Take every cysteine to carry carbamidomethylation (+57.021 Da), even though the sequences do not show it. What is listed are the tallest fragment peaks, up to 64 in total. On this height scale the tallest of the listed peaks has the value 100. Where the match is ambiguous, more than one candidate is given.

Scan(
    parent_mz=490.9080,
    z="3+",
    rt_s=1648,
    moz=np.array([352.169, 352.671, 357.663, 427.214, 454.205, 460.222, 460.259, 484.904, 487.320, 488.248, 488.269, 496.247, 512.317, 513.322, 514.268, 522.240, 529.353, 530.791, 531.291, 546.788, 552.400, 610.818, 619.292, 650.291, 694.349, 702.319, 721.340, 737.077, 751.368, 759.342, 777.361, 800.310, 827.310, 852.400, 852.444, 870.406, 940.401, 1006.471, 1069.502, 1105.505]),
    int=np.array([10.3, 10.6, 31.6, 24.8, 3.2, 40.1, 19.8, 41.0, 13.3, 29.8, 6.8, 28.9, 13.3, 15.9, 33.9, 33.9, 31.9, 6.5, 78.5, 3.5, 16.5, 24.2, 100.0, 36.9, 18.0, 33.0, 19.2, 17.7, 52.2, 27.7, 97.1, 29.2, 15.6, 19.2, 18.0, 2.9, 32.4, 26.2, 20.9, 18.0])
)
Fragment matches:
  619.292 b5
  777.361 b7
  531.291 y4
  751.368 y6
  484.904 prec-18^3
  514.268 y4-17
  702.319 b6-18
  488.248 b4
  759.342 b7-18
  694.349 y5
Sequence: KDFPMTGYQEVR (confidence 0.90)
Chemical formula: C65H99N17O20S | Precursor mass error: +3.3 ppm | Matched intensity: 46% | Bonds covered: 5 of 11 | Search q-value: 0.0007 | Stretches of unproven order: K1-P4, Q9-R12

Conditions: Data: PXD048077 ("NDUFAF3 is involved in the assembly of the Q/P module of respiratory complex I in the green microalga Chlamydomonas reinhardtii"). The sample was taken from Chlamydomonas reinhardtii. Sample conditions: material: purified mitochondria; extract: immunoprecipitation eluate. Digestion enzyme: trypsin. The mass spectrometer used for acquisition was Q Exactive.